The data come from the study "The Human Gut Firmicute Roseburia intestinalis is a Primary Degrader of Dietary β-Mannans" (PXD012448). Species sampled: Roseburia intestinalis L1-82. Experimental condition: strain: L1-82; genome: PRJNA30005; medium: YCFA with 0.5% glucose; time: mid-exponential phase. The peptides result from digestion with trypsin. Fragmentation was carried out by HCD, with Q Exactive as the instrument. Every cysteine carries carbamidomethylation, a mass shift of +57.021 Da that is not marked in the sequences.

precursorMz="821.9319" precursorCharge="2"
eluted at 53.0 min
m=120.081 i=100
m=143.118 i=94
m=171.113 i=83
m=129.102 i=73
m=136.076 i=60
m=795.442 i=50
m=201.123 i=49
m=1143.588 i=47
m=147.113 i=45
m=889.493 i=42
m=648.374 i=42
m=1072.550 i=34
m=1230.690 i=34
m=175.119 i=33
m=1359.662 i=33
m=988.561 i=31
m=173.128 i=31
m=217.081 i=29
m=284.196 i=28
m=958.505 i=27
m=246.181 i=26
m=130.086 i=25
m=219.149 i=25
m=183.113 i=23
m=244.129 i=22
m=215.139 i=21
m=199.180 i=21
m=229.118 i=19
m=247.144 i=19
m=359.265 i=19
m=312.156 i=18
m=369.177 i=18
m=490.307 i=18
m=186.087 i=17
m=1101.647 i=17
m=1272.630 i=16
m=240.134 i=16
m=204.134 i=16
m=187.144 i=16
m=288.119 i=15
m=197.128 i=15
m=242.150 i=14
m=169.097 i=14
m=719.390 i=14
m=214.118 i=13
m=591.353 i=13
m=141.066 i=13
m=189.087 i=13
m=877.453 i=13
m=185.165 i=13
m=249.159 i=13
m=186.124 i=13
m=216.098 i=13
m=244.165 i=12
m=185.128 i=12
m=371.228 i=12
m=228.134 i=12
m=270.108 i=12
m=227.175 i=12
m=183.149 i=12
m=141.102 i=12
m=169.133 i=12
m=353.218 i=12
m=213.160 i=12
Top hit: GILSQ[Deamidated]ANYFGTMLVK
Est. probability: 99%
Other possibilities: none
Formula: C75H119N17O22S
Monoisotopic mass: 1641.8436 Da
Bonds covered: 13 of 14
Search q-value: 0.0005
Residues the ladder does not order: G1-I2
Interpreted peaks: {"120.081": "Imm-F", "143.118": "a2", "171.113": "b2", "129.102": "y1-H2O", "136.076": "Imm-Y", "795.442": "y7", "201.123": "int LS", "1143.588": "y10", "147.113": "y1", "648.374": "y6", "1072.550": "y9", "1359.662": "y12", "173.128": "int LS-CO", "217.081": "int SQ[Deamidated]", "284.196": "b3", "958.505": "y8", "246.181": "y2", "130.086": "y1-NH3", "183.113": "int LS-H2O", "199.180": "int IL-CO", "359.265": "y3", "490.307": "y4", "186.087": "int AN", "1272.630": "y11", "288.119": "int SQ[Deamidated]A", "591.353": "y5", "189.087": "int SQ[Deamidated]-CO", "185.165": "int LV-CO", "371.228": "b4", "270.108": "int SQ[Deamidated]A-H2O", "227.175": "int IL", "353.218": "b4-H2O", "213.160": "int LV"}